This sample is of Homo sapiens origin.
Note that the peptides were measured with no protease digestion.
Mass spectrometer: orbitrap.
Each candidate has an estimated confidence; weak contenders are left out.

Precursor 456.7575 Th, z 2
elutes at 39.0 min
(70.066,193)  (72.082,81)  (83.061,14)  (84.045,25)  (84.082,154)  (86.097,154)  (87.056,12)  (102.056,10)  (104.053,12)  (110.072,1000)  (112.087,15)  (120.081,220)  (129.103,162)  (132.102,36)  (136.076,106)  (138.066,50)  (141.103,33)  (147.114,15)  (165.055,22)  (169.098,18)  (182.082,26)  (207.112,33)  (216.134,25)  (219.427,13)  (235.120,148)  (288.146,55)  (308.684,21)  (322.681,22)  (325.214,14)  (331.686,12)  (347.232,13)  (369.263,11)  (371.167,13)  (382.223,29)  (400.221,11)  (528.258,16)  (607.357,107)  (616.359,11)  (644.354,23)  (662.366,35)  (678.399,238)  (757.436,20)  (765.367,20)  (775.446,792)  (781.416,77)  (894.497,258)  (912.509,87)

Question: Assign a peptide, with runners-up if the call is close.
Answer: HPAGRYVL
Estimated confidence: probable
Lower-ranked matches: none

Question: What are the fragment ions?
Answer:
132.102 y1 +L
607.357 y5
678.399 y6 +A
775.446 y7 +P
235.120 b2 +HP
781.416 b7
288.146 b3-H2O
912.509 precursor
141.103 int PA-CO
169.098 int PA
382.223 int PAGR
644.354 int PAGRYV
70.066 imm P
72.082 imm V
86.097 imm L/I
110.072 imm H
112.087 imm R-NH3
136.076 imm Y

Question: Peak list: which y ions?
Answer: y1, y5, y6 and y7.